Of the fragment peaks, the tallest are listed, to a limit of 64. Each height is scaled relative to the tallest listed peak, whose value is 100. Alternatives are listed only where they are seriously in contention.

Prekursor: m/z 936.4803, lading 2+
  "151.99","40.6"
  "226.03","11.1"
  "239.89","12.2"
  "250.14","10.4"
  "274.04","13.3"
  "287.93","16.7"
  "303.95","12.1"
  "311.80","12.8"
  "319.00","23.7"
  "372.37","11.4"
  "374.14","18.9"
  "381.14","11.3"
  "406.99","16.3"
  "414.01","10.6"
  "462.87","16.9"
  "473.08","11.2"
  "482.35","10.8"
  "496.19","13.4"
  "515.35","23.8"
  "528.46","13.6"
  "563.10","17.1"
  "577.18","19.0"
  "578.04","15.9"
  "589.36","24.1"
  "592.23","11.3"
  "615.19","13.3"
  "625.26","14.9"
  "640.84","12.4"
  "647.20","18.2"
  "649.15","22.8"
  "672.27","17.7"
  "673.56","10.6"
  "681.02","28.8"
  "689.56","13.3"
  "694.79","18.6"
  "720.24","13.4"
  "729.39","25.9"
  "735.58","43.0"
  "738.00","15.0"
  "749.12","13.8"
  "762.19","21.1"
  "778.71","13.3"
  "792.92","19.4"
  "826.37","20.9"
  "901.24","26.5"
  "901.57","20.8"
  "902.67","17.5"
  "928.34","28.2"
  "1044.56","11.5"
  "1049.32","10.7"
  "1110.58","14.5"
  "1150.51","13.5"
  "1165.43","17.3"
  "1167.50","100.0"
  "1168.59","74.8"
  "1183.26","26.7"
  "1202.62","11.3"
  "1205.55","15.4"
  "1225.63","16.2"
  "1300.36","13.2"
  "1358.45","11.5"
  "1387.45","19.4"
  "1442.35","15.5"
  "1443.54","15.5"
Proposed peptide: FGPQFQGPQGGQQQLVR [fairly high]
Mods: none
Chemical formula: C83H126N26O24
Theoretical neutral mass: 1870.9438 Da
Precursor mass error: +1.2 ppm
Share of listed intensity explained: 25%
Backbone bonds with an ion: 5 of 16
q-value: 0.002
Source protein: Probable periplasmic serine endoprotease DegP-like (H16_B0159, Q0K4W4)
Organism: Cupriavidus necator
Precursor neutral mass: 1870.946 Da
Peak labels:
  "151.99","40.6" ?
  "226.03","11.1" ?
  "239.89","12.2" ?
  "250.14","10.4" ?
  "274.04","13.3" y2 or a3
  "287.93","16.7" ?
  "303.95","12.1" ?
  "311.80","12.8" ?
  "319.00","23.7" ?
  "372.37","11.4" ?
  "374.14","18.9" ?
  "381.14","11.3" ?
  "406.99","16.3" ?
  "414.01","10.6" ?
  "462.87","16.9" ?
  "473.08","11.2" ?
  "482.35","10.8" ?
  "496.19","13.4" ?
  "515.35","23.8" y4
  "528.46","13.6" ?
  "563.10","17.1" ?
  "577.18","19.0" b5
  "578.04","15.9" ?
  "589.36","24.1" ?
  "592.23","11.3" ?
  "615.19","13.3" ?
  "625.26","14.9" y5-H2O
  "640.84","12.4" ?
  "647.20","18.2" ?
  "649.15","22.8" ?
  "672.27","17.7" ?
  "673.56","10.6" ?
  "681.02","28.8" ?
  "689.56","13.3" ?
  "694.79","18.6" ?
  "720.24","13.4" ?
  "729.39","25.9" ?
  "735.58","43.0" ?
  "738.00","15.0" ?
  "749.12","13.8" ?
  "762.19","21.1" b7
  "778.71","13.3" ?
  "792.92","19.4" ?
  "826.37","20.9" ?
  "901.24","26.5" ?
  "901.57","20.8" ?
  "902.67","17.5" ?
  "928.34","28.2" ?
  "1044.56","11.5" b10
  "1049.32","10.7" ?
  "1110.58","14.5" y10
  "1150.51","13.5" y11-NH3
  "1165.43","17.3" ?
  "1167.50","100.0" y11
  "1168.59","74.8" y11 iso1
  "1183.26","26.7" ?
  "1202.62","11.3" ?
  "1205.55","15.4" ?
  "1225.63","16.2" ?
  "1300.36","13.2" ?
  "1358.45","11.5" ?
  "1387.45","19.4" ?
  "1442.35","15.5" ?
  "1443.54","15.5" ?

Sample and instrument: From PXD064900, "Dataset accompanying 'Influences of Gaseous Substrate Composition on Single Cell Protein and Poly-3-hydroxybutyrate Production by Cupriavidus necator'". The analysed material came from Cupriavidus necator H16. Experimental condition: strain: H16 (ATCC 17699); material: cell pellet; medium: defined minimal medium DSM 55 modified. The enzyme used for digestion was trypsin. Recorded on Orbitrap Fusion Lumos. Fragments were measured at unit resolution, so match them within 0.5 m/z.